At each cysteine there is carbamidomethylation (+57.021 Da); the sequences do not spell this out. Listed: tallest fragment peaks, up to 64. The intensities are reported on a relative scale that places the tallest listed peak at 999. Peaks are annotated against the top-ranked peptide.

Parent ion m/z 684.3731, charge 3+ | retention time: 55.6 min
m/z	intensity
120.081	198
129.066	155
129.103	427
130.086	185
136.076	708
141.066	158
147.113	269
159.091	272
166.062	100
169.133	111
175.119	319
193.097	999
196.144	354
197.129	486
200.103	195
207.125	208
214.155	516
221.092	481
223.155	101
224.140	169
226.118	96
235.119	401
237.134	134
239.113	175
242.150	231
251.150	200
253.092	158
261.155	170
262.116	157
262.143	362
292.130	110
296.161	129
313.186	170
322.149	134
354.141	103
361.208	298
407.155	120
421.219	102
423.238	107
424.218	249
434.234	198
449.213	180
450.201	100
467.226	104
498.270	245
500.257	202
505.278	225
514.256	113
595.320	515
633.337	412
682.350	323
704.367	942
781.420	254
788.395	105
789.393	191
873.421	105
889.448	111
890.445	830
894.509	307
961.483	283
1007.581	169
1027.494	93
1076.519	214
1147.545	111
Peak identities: 147.113: y1+, 262.143: y2+, 361.208: y3+, 498.270: y4+, 595.320: y5+, 682.350: y6+, 781.420: y7+, 894.509: y8+, 1007.581: y9+, 242.150: b2+, 313.186: b3+, 129.103: y1-H2O+, 130.086: y1-NH3+, 224.140: b2-H2O+, 296.161: b3-NH3+, 423.238: b4-H2O+, 424.218: b4-NH3+, 788.395: b7-H2O+, 789.393: b7-NH3+, 889.448: b8-H2O+, 890.445: b8-NH3+, 1027.494: b9-NH3+, 514.256: b9-NH3++, 214.155: a2+, 322.149: internal SPH, 354.141: internal HDT, 421.219: internal VSPH, 449.213: internal PHVD, 467.226: internal LHDT
Rank 1: QLAQLHDTHLLVSPHVDK (confident, 99%)
Mods: none; Formula: C91H147N27O27; Theoretical neutral mass: 2050.0960 Da; Precursor mass error: +0.7 ppm; Neutral mass: 2050.097 Da; Stretches of unproven order: Q1-L2, Q4-H9

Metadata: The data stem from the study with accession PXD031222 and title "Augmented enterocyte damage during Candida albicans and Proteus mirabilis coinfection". The study's record names Candida albicans and Proteus mirabilis HI4320. Conditions of this sample: strain: HI4320; medium: KBM cell culture medium; treatment: none (unconditioned medium); time: 5 h. Protein digestion was performed with trypsin. Measurements were performed with Q Exactive HF as the instrument.